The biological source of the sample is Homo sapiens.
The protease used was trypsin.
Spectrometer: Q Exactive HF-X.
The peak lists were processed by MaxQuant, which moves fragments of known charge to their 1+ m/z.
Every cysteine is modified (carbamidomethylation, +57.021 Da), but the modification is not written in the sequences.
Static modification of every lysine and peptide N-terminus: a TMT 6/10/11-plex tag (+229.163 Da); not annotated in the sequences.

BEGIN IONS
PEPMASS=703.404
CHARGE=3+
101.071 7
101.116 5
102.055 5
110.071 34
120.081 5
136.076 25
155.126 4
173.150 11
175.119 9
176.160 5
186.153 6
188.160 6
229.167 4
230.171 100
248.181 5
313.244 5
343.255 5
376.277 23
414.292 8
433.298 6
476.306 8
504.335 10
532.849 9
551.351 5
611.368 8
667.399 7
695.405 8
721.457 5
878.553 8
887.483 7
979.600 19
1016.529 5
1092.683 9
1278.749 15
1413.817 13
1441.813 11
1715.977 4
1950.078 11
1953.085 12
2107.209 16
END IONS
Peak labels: 101.071: imm(Q) | 102.055: imm(E) | 136.076: imm(Y) | 230.171: tag ion | 376.277: y1+ | 504.335: y2+ | 611.368: b7++ | 667.399: y3+ | 878.553: b4+ | 887.483: y5+ | 979.600: b5+ | 1016.529: y6+ | 1092.683: b6+ | 1278.749: b8+ | 1413.817: a9+ | 1441.813: b9+ | 1715.977: y11+
Peptide call: YGKATIEGYYQK, 99%
PTMs: only the fixed ones; Monoisotopic mass: 2107.1922 Da; Explained intensity: 59%; Stretches of unproven order: G2-A4